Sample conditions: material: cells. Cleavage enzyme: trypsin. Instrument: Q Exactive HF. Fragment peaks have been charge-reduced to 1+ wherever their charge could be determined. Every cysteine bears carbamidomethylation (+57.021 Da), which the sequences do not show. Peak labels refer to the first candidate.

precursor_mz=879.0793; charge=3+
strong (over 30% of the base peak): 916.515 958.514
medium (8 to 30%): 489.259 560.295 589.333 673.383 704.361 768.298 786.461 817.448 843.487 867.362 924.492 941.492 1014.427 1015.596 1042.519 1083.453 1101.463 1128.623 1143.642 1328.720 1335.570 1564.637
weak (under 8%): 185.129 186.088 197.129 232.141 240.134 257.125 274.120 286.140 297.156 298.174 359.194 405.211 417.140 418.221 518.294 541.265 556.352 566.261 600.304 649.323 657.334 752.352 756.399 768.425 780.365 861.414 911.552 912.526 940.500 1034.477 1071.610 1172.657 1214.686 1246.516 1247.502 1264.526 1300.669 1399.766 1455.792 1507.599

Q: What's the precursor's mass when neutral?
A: The expression (m/z − 1.00728) × 3 evaluates to 2634.216 Da.

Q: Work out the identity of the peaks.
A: 232.141 (y2 +GR), 418.221 (y3 +W), 489.259 (y4 +A), 560.295 (y5 +A), 673.383 (y6 +L), 786.461 (y7 +L), 843.487 (y8 +G), 958.514 (y9 +N(deam)), 1071.610 (y10 +I), 1128.623 (y11 +G), 1300.669 (y13 +GD), 417.140 (b3 +DWD), 768.298 (b6 +VDH), 867.362 (b7 +V), 1014.427 (b8 +F), 1101.463 (b9 +S), 1264.526 (b10 +Y), 1335.570 (b11 +A), 1564.637 (b14 +GDG), 941.492 (y9-NH3), 1083.453 (b9-H2O), 1246.516 (b10-H2O), 274.120 (a2), 185.129 (LA internal), 286.140 (DGI internal)

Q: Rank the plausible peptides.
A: DWDVDHVFSYAGDGIN(deam)GLLAAWGR
Estimated confidence: confident, 99%